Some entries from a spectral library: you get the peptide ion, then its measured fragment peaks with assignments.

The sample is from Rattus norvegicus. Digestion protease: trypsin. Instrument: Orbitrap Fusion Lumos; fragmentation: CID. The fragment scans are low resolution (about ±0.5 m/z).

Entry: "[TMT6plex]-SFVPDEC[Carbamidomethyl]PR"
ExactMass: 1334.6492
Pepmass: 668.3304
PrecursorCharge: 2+
peak_list:
  - [230.15, 14]
  - [255.13, 4, "y2-NH3"]
  - [272.14, 3, "y2"]
  - [289.24, 4, "a1"]
  - [303.18, 4]
  - [316.48, 5]
  - [317.22, 16, "b1"]
  - [331.22, 6]
  - [342.02, 3]
  - [374.20, 20]
  - [376.28, 4]
  - [402.16, 6]
  - [415.10, 3]
  - [429.10, 3]
  - [430.06, 5]
  - [432.18, 17, "y3"]
  - [438.49, 16]
  - [439.39, 5]
  - [459.32, 22]
  - [464.23, 14, "b2"]
  - [473.25, 2]
  - [475.26, 3]
  - [487.31, 41]
  - [496.29, 8]
  - [503.24, 12]
  - [505.30, 18]
  - [521.33, 7]
  - [533.20, 3]
  - [535.34, 8, "a3"]
  - [543.25, 4, "y4-H2O"]
  - [561.22, 97, "y4"]
  - [562.34, 4, "y4 isotope"]
  - [563.28, 34, "b3"]
  - [564.23, 5, "b3 isotope"]
  - [568.29, 3]
  - [573.19, 4]
  - [577.70, 10]
  - [580.20, 2]
  - [581.59, 2]
  - [589.95, 4]
  - [601.20, 6]
  - [608.31, 3]
  - [610.45, 3]
  - [617.60, 3]
  - [618.42, 6]
  - [619.63, 4]
  - [622.53, 8]
  - [623.26, 4]
  - [624.39, 4]
  - [632.21, 8]
  - [633.08, 2]
  - [636.35, 8]
  - [638.40, 3]
  - [641.35, 2]
  - [647.06, 17]
  - [650.37, 24]
  - [651.23, 3]
  - [651.98, 4]
  - [653.19, 6]
  - [654.03, 4]
  - [655.77, 16]
  - [656.66, 4]
  - [658.34, 7, "y5-H2O"]
  - [659.48, 33, "precursor-H2O++"]
  - [662.12, 5]
  - [678.30, 4]
  - [684.20, 3]
  - [689.96, 2]
  - [703.50, 4]
  - [713.29, 3]
  - [728.05, 3]
  - [731.27, 3]
  - [735.35, 8]
  - [746.60, 4]
  - [757.43, 4, "b5-H2O"]
  - [773.25, 28, "y6"]
  - [774.33, 4, "y6 isotope"]
  - [775.41, 100, "b5"]
  - [776.37, 5, "b5 isotope"]
  - [784.03, 4]
  - [789.95, 7]
  - [790.93, 3]
  - [803.70, 3]
  - [859.15, 4]
  - [865.16, 3]
  - [872.40, 8, "y7"]
  - [876.47, 4, "a6"]
  - [904.46, 20, "b6"]
  - [911.45, 2]
  - [922.66, 8]
  - [924.35, 3]
  - [927.63, 3]
  - [1019.39, 8, "y8"]
  - [1064.54, 11, "b7"]
  - [1106.51, 6]
  - [1126.57, 5]
  - [1127.54, 3]
  - [1177.58, 23]
  - [1178.55, 8]
  - [1179.61, 3]
Reliability: 0.99

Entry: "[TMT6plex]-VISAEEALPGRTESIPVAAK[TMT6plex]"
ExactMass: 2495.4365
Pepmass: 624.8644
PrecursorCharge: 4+
peak_list:
  - [197.13, 2]
  - [268.15, 3]
  - [339.26, 1]
  - [348.79, 1]
  - [357.85, 41, "y5++"]
  - [376.25, 11, "y1"]
  - [377.23, 2, "y1 isotope"]
  - [429.73, 3, "b6++"]
  - [447.27, 16, "y2"]
  - [448.22, 3, "y2 isotope"]
  - [465.45, 9, "b7++"]
  - [469.55, 1]
  - [485.70, 2]
  - [504.99, 1]
  - [517.39, 1]
  - [518.31, 18, "y3"]
  - [519.29, 3, "y3 isotope"]
  - [521.97, 12, "b8++"]
  - [534.38, 2]
  - [547.58, 1]
  - [551.51, 3]
  - [557.59, 2]
  - [562.35, 1]
  - [564.40, 1]
  - [573.98, 2]
  - [585.75, 1]
  - [589.20, 12]
  - [590.00, 3]
  - [591.89, 2]
  - [592.95, 4]
  - [595.21, 5]
  - [597.53, 1]
  - [603.71, 1]
  - [607.09, 2]
  - [608.40, 3]
  - [609.26, 2]
  - [610.36, 1]
  - [611.46, 1]
  - [613.27, 3]
  - [616.06, 5]
  - [617.27, 4]
  - [618.59, 2]
  - [655.33, 2]
  - [660.67, 8]
  - [684.37, 24]
  - [708.01, 17]
  - [714.47, 10, "y5"]
  - [715.45, 3, "y5 isotope"]
  - [728.14, 15, "y12++"]
  - [729.27, 1]
  - [764.90, 1]
  - [792.15, 2]
  - [798.65, 2]
  - [826.63, 8, "b14-H2O++"]
  - [827.55, 2]
  - [833.13, 2]
  - [834.16, 1]
  - [835.66, 9, "b14++"]
  - [838.44, 1]
  - [883.20, 7]
  - [883.96, 2]
  - [892.19, 100, "b15++"]
  - [893.02, 17]
  - [929.52, 3, "b7"]
  - [930.46, 1, "b7 isotope"]
  - [937.47, 1]
  - [990.04, 2]
  - [990.69, 1]
  - [1008.54, 1]
  - [1042.63, 2, "b8"]
Reliability: 0.99

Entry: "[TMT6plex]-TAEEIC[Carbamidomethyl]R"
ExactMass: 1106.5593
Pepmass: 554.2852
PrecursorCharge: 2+
peak_list:
  - [175.19, 6, "y1"]
  - [176.17, 4]
  - [230.15, 12]
  - [269.76, 4]
  - [274.27, 4]
  - [287.22, 4]
  - [318.15, 10, "y2-NH3"]
  - [318.84, 7]
  - [331.22, 9, "b1"]
  - [345.02, 4]
  - [359.10, 5]
  - [373.28, 4]
  - [376.22, 5]
  - [402.25, 5, "b2"]
  - [422.12, 4]
  - [428.95, 5]
  - [429.90, 54]
  - [433.19, 4]
  - [448.19, 37, "y3"]
  - [454.36, 6]
  - [455.82, 6]
  - [458.08, 7]
  - [463.86, 39]
  - [464.50, 12]
  - [473.27, 4]
  - [474.24, 5]
  - [478.19, 4]
  - [487.71, 5]
  - [488.43, 3]
  - [490.18, 4]
  - [495.01, 4]
  - [497.43, 5]
  - [500.50, 4]
  - [501.29, 6]
  - [503.61, 8]
  - [504.33, 15]
  - [505.27, 5]
  - [506.11, 4]
  - [508.76, 35]
  - [510.38, 4]
  - [513.22, 4, "b3-H2O"]
  - [515.25, 6]
  - [516.18, 5]
  - [518.92, 60]
  - [521.43, 95]
  - [522.28, 46]
  - [523.49, 6]
  - [526.19, 6]
  - [527.26, 4]
  - [528.43, 4]
  - [529.91, 14]
  - [531.26, 31, "b3"]
  - [532.30, 44]
  - [533.25, 31]
  - [534.99, 5]
  - [536.09, 24]
  - [536.91, 10]
  - [537.96, 14]
  - [539.01, 4]
  - [539.66, 10]
  - [541.97, 9]
  - [542.72, 5]
  - [543.49, 6]
  - [544.41, 4]
  - [545.24, 100, "precursor-H2O++"]
  - [545.94, 16]
  - [547.91, 18]
  - [548.63, 13]
  - [577.30, 18, "y4"]
  - [594.52, 5]
  - [603.22, 4]
  - [632.26, 8]
  - [634.15, 4]
  - [636.26, 14]
  - [637.34, 6]
  - [658.94, 7]
  - [660.28, 63, "b4"]
  - [661.20, 3, "b4 isotope"]
  - [674.32, 9]
  - [686.08, 6]
  - [706.34, 8, "y5"]
  - [716.68, 4]
  - [730.11, 4]
  - [743.45, 5]
  - [745.30, 5]
  - [752.01, 26]
  - [773.36, 37, "b5"]
  - [777.33, 14, "y6"]
  - [803.28, 21]
  - [804.34, 10]
  - [878.40, 12]
  - [905.50, 5]
  - [915.45, 4, "b6-H2O"]
  - [932.45, 9]
  - [933.48, 22, "b6"]
  - [948.75, 4]
  - [949.43, 50]
  - [950.40, 21]
  - [951.43, 12]
  - [953.40, 6]
Reliability: 0.98

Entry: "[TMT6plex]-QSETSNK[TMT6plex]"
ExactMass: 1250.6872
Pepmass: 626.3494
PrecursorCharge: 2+
peak_list:
  - [230.16, 16]
  - [231.27, 3]
  - [247.12, 2]
  - [330.23, 8, "a1"]
  - [331.17, 5]
  - [358.22, 16, "b1"]
  - [359.19, 7]
  - [376.24, 10, "y1"]
  - [377.25, 3, "y1 isotope"]
  - [417.17, 3, "a2"]
  - [445.28, 6, "b2"]
  - [446.15, 1, "b2 isotope"]
  - [463.18, 1]
  - [464.66, 2]
  - [467.12, 2]
  - [473.16, 2]
  - [489.76, 4]
  - [490.37, 5, "y2"]
  - [491.15, 2]
  - [512.80, 2]
  - [522.39, 2]
  - [534.91, 1]
  - [546.49, 3]
  - [547.44, 2]
  - [548.42, 5]
  - [551.56, 2]
  - [556.27, 3, "b3-H2O"]
  - [559.76, 2]
  - [560.90, 1]
  - [569.92, 6]
  - [573.38, 7]
  - [574.21, 13, "b3"]
  - [575.18, 15]
  - [577.29, 6, "y3"]
  - [578.28, 7]
  - [586.25, 3]
  - [587.95, 2]
  - [592.35, 5]
  - [593.40, 2]
  - [594.82, 66]
  - [596.08, 6]
  - [596.80, 3]
  - [597.75, 3]
  - [599.71, 2]
  - [601.18, 1]
  - [602.83, 2]
  - [604.11, 5]
  - [604.86, 18]
  - [605.91, 60]
  - [606.80, 2]
  - [607.82, 3]
  - [608.83, 13]
  - [609.89, 5]
  - [611.98, 7]
  - [612.84, 2]
  - [614.99, 6]
  - [615.91, 2]
  - [617.08, 9, "precursor-H2O++"]
  - [618.01, 100]
  - [618.96, 5]
  - [620.69, 3]
  - [644.74, 2]
  - [675.20, 5]
  - [676.21, 5]
  - [678.37, 16, "y4"]
  - [679.39, 16]
  - [704.05, 2]
  - [718.27, 1]
  - [762.28, 3, "b5"]
  - [763.31, 3]
  - [780.26, 2]
  - [781.00, 2]
  - [790.33, 2, "y5-NH3"]
  - [807.35, 8, "y5"]
  - [808.33, 6]
  - [858.99, 2]
  - [859.81, 2]
  - [860.81, 3]
  - [876.31, 6, "b6"]
  - [877.36, 14, "y6-NH3"]
  - [878.39, 4, "y6-NH3 isotope"]
  - [894.42, 26, "y6"]
  - [895.44, 45]
  - [896.41, 3]
  - [1005.62, 3]
  - [1006.60, 2]
  - [1022.58, 6]
  - [1023.49, 14]
  - [1049.52, 1]
  - [1076.48, 4]
  - [1077.53, 6]
  - [1078.50, 5]
  - [1079.38, 2]
  - [1080.38, 3]
  - [1093.51, 7]
  - [1094.57, 54]
  - [1095.62, 38]
  - [1096.53, 24]
  - [1097.58, 6]
  - [1098.59, 22]
Reliability: 0.98

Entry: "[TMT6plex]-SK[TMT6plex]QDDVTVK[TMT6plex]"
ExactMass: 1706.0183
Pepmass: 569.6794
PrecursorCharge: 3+
peak_list:
  - [230.21, 4]
  - [323.77, 2]
  - [337.66, 2]
  - [376.20, 10, "y1"]
  - [377.19, 2, "y1 isotope"]
  - [401.82, 3, "b3++"]
  - [410.77, 3]
  - [459.30, 64, "b4++"]
  - [468.25, 4]
  - [475.35, 5, "y2"]
  - [481.04, 1]
  - [507.72, 2]
  - [516.83, 100, "b5++"]
  - [517.86, 2]
  - [532.58, 1]
  - [537.61, 6]
  - [545.30, 1]
  - [548.46, 5]
  - [552.32, 1]
  - [553.54, 1]
  - [554.40, 1]
  - [555.04, 6]
  - [557.76, 1]
  - [558.56, 1]
  - [559.58, 2]
  - [560.34, 2]
  - [560.96, 2]
  - [563.15, 1]
  - [563.80, 21, "precursor-H2O+++"]
  - [576.39, 8, "y3"]
  - [577.48, 2, "y3 isotope"]
  - [594.82, 2]
  - [607.99, 4]
  - [617.03, 6, "b7++"]
  - [638.21, 1]
  - [644.51, 2]
  - [652.48, 2]
  - [657.29, 3]
  - [666.54, 6, "b8++"]
  - [674.48, 2, "b2"]
  - [675.40, 33, "y4"]
  - [676.46, 7, "y4 isotope"]
  - [695.99, 3, "y8++"]
  - [706.42, 4]
  - [730.55, 2]
  - [739.28, 5]
  - [739.93, 4]
  - [759.40, 1]
  - [760.40, 2]
  - [761.56, 1]
  - [766.27, 6]
  - [767.06, 6]
  - [767.94, 3]
  - [775.15, 62]
  - [776.06, 26]
  - [777.06, 20]
  - [789.12, 1]
  - [790.45, 22, "y5"]
  - [791.45, 6, "y5 isotope"]
  - [874.37, 1]
  - [875.37, 1]
  - [905.50, 1, "y6"]
  - [979.52, 2]
  - [980.54, 2]
  - [981.55, 1]
Reliability: 0.99

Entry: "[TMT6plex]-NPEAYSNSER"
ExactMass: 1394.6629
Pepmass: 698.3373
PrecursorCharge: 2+
peak_list:
  - [230.15, 13]
  - [247.13, 1]
  - [273.13, 2]
  - [274.16, 1]
  - [299.25, 2]
  - [301.17, 4]
  - [302.24, 2]
  - [304.20, 2]
  - [315.63, 1]
  - [316.28, 14, "a1"]
  - [343.13, 1]
  - [344.17, 39, "b1"]
  - [358.29, 2]
  - [359.11, 2]
  - [374.18, 1]
  - [388.15, 2]
  - [389.21, 3]
  - [416.22, 3]
  - [473.30, 1]
  - [487.30, 2]
  - [488.19, 4, "y4-NH3"]
  - [489.27, 4]
  - [498.34, 1]
  - [505.26, 3, "y4"]
  - [515.05, 1]
  - [516.25, 6]
  - [517.31, 12]
  - [518.20, 1]
  - [534.28, 2]
  - [535.45, 5]
  - [537.74, 2]
  - [542.32, 2, "a3"]
  - [570.26, 21, "b3"]
  - [579.22, 1]
  - [581.13, 2]
  - [592.25, 5, "y5"]
  - [602.35, 1]
  - [613.18, 2]
  - [616.61, 1]
  - [620.88, 1]
  - [623.43, 2]
  - [634.14, 1]
  - [641.23, 14, "b4"]
  - [642.23, 2, "b4 isotope"]
  - [646.36, 2]
  - [650.28, 3]
  - [652.33, 1]
  - [654.26, 3]
  - [657.13, 1]
  - [659.03, 1]
  - [660.26, 1]
  - [661.91, 1]
  - [662.96, 2]
  - [666.28, 6]
  - [668.25, 2]
  - [668.98, 1]
  - [670.46, 2]
  - [671.45, 1]
  - [672.43, 2]
  - [674.28, 2]
  - [675.32, 3]
  - [677.28, 4]
  - [680.28, 22]
  - [681.19, 7]
  - [683.44, 6]
  - [686.41, 1]
  - [689.54, 55, "precursor-H2O++"]
  - [690.65, 3]
  - [738.28, 2]
  - [755.34, 6, "y6"]
  - [804.41, 13, "b5"]
  - [826.37, 29, "y7"]
  - [827.31, 1, "y7 isotope"]
  - [863.32, 1]
  - [873.36, 1]
  - [891.32, 7, "b6"]
  - [892.38, 1, "b6 isotope"]
  - [908.52, 1]
  - [955.36, 2, "y8"]
  - [987.52, 1]
  - [1005.48, 7, "b7"]
  - [1006.27, 1]
  - [1034.38, 4, "y9-H2O"]
  - [1035.38, 3]
  - [1052.41, 100, "y9"]
  - [1053.45, 7, "y9 isotope"]
  - [1092.49, 5, "b8"]
  - [1149.55, 3]
  - [1166.52, 9]
  - [1167.57, 1]
  - [1193.62, 2]
  - [1203.51, 2, "b9-H2O"]
  - [1220.63, 3]
  - [1221.61, 20, "b9"]
  - [1222.45, 1, "b9 isotope"]
  - [1223.44, 1]
  - [1237.58, 20]
  - [1238.53, 13]
  - [1239.54, 8]
  - [1241.54, 7]
Reliability: 0.99